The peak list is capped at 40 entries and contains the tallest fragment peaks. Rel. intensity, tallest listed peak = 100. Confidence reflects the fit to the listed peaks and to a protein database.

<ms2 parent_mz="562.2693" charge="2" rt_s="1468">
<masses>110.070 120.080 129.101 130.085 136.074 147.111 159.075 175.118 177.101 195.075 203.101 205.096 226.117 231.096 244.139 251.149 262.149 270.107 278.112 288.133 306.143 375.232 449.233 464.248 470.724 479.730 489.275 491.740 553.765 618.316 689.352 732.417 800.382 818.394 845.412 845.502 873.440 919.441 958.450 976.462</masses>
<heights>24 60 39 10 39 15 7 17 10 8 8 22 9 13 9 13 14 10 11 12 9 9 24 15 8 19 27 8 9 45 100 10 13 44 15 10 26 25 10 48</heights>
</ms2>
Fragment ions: y1 +R at 175.12, y2 +S at 262.15, y3 +I at 375.23, y4 +N at 489.28, y5 +E at 618.32, y6 +A at 689.35, y7 +E at 818.39, y8 +T at 919.44, y9 +G at 976.46, b2 +FG at 205.10, b3 +T at 306.14, y2-H2O at 244.14, y7-H2O at 800.38, y9-H2O at 958.45, y9-H2O++ at 479.73, b3-H2O at 288.13, a2 at 177.10, int(GT) at 159.08, int(TE-CO) at 203.10, int(TE) at 231.10, imm F at 120.08
Proposed peptide: FGTEAENISR
Chance of being right: 99%
Competing matches: none
Mods: none; Formula: C47H74N14O18; Theoretical neutral mass: 1122.5306 Da; Share of listed intensity explained: 63%; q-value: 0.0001; Measured neutral mass: 1122.524 Da

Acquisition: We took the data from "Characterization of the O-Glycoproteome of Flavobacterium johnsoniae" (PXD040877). Biological source: Flavobacterium johnsoniae UW101. Sample conditions: strain: UW101; material: soluble fraction; extract: SDS-PAGE gel bands, trypsin digest. The protease used was trypsin. The experiment used Orbitrap Fusion Lumos as its mass spectrometer.